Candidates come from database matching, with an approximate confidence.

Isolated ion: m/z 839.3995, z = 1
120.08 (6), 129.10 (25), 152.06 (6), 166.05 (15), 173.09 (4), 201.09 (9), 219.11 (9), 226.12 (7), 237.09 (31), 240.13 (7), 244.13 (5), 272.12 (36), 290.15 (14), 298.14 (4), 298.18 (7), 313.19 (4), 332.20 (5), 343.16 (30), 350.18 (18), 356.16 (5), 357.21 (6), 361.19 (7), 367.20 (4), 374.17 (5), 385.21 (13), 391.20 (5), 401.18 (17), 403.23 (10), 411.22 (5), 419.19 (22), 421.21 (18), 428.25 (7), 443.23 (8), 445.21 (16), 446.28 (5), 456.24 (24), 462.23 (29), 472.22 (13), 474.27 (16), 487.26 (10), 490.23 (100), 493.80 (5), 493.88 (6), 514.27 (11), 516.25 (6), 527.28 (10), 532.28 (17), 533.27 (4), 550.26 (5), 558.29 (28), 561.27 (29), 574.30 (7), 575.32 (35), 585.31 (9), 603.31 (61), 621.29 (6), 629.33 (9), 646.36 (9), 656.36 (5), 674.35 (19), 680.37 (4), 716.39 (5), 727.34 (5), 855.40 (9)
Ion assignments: 166.05 is y1 +M(ox), 237.09 is y2 +A, 350.18 is y3 +I, 421.21 is y4 +A, 550.26 is y5 +E, 621.29 is y6 +A, 219.11 is b2 +FA, 290.15 is b3 +A, 419.19 is b4 +E, 490.23 is b5 +A, 603.31 is b6 +I, 674.35 is b7 +A, 173.09 is y2-CH4SO, 357.21 is y4-CH4SO, 401.18 is b4-H2O, 472.22 is b5-H2O, 585.31 is b6-H2O, 391.20 is a4, 462.23 is a5, 575.32 is a6, 201.09 is int AE, 272.12 is int AAE, 343.16 is int AAEA, 385.21 is int AEAI, 120.08 is immonium F
Rank 1: FAAEAIAM(ox)
Confidence: 0.99
PTMs: oxidation on M8
Molecular formula: C37H58N8O12S
Calculated mass: 838.3895 Da
Explained intensity: 59%
Bond coverage: 6 of 7
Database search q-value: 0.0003
Neutral mass: 838.392 Da

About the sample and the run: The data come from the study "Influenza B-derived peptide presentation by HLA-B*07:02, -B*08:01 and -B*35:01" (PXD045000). Taxon: Homo sapiens. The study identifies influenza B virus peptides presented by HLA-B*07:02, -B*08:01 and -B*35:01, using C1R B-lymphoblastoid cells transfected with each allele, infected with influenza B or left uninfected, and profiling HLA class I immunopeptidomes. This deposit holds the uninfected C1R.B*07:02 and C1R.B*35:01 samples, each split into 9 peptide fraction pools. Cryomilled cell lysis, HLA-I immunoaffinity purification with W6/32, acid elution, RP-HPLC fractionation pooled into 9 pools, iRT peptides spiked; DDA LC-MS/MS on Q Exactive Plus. Recorded for this sample: strain: C1R.B*35:01; material: B-lymphoblastoid cells; genotype: transfected with HLA-B*35:01; treatment: uninfected; extract: HLA class I peptides immunopurified with W6/32 antibody; fraction: pool 8. The samples were not digested with a protease.